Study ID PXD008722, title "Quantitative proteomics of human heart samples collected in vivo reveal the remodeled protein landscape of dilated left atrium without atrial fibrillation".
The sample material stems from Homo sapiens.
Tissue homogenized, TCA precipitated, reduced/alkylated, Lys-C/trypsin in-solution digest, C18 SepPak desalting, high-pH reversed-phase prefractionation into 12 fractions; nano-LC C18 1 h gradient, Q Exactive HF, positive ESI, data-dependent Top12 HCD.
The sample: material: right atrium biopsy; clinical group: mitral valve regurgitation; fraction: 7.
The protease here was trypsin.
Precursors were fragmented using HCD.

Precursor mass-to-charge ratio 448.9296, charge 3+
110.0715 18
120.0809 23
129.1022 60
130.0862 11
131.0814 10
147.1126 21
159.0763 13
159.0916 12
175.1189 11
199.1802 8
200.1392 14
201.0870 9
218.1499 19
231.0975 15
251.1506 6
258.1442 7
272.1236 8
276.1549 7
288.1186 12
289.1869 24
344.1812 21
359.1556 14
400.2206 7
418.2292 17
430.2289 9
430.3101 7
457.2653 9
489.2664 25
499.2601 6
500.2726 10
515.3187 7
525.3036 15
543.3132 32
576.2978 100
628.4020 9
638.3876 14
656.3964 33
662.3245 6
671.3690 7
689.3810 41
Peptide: AKTELLLSAEAAK
Confidence: near certain, 99%
Modifications: none | Theoretical neutral mass: 1343.7660 Da | Precursor error: +0.7 ppm | Share of listed intensity explained: 83% | Bond coverage: 10 of 12 | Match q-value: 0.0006 | Protein: Early endosome antigen 1 (EEA1, Q15075) | Protein's organism: Homo sapiens | Measured neutral mass: 1343.767 Da
Ion assignments: y1 = 147.1126, y2 = 218.1499, y3 = 289.1869, y4 = 418.2292, y5 = 489.2664, y6 = 576.2978, y7 = 689.3810, b2 = 200.1392, b4 = 430.2289, b5 = 543.3132, b6 = 656.3964, y1-H2O = 129.1022, y1-NH3 = 130.0862, y4-H2O = 400.2206, y7-H2O = 671.3690, b5-H2O = 525.3036, b6-H2O = 638.3876, a5 = 515.3187, a6 = 628.4020, SA-CO internal = 131.0814, SA internal = 159.0763, AE internal = 201.0870, TE internal = 231.0975, AEA internal = 272.1236, SAE internal = 288.1186, TEL internal = 344.1812, SAEA internal = 359.1556, TELL internal = 457.2653